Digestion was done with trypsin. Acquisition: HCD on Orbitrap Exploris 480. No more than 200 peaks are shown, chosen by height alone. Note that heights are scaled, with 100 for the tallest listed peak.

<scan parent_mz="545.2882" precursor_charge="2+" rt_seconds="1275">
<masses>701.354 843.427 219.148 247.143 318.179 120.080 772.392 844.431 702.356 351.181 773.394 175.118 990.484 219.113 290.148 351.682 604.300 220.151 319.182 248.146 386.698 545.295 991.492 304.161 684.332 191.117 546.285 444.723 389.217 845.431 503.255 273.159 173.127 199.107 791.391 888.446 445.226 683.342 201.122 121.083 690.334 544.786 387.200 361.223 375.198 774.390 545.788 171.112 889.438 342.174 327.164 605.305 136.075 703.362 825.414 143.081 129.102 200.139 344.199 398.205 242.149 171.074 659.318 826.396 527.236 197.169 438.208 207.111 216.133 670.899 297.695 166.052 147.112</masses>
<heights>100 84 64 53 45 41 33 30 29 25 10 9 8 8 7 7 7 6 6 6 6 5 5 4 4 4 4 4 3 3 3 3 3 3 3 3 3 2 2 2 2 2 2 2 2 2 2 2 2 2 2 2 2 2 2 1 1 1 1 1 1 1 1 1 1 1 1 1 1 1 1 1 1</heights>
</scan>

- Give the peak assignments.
  175.118 -> y1; 304.161 -> y2; 375.198 -> y3; 503.255 -> y4; 604.300 -> y5; 701.354 -> y6; 351.181 -> y6++; 772.392 -> y7; 386.698 -> y7++; 843.427 -> y8; 247.143 -> b2; 318.179 -> b3; 389.217 -> b4; 683.342 -> y6-H2O; 684.332 -> y6-NH3; 342.174 -> y6-H2O++; 825.414 -> y8-H2O; 826.396 -> y8-NH3; 219.148 -> a2; 361.223 -> a4; 143.081 -> internal AA; 171.112 -> internal PT-CO; 191.117 -> internal FA-CO; 199.107 -> internal PT; 219.113 -> internal FA; 290.148 -> internal FAA; 327.164 -> internal PTQ; 387.200 -> internal FAAP; 398.205 -> internal APTQ; 120.080 -> immonium F; 121.083 -> immonium F M+1; 220.151 -> a2 M+1; 248.146 -> b2 M+1; 319.182 -> b3 M+1; 351.682 -> y6++ M+1; 605.305 -> y5 M+1; 702.356 -> y6 M+1; 703.362 -> y6 M+2; 773.394 -> y7 M+1; 844.431 -> y8 M+1; 845.431 -> y8 M+2

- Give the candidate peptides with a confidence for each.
  1. VFAAPTQAER: 0.99

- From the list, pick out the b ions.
  b2, b3 and b4.

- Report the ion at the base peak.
  At m/z 701.354: y6, corresponding to the last 6 residues (PTQAER), charge 1+.

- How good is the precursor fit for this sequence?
  That is an error of +0.4 ppm, since the calculated m/z is 545.2880.

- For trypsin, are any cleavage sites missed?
  Zero missed sites.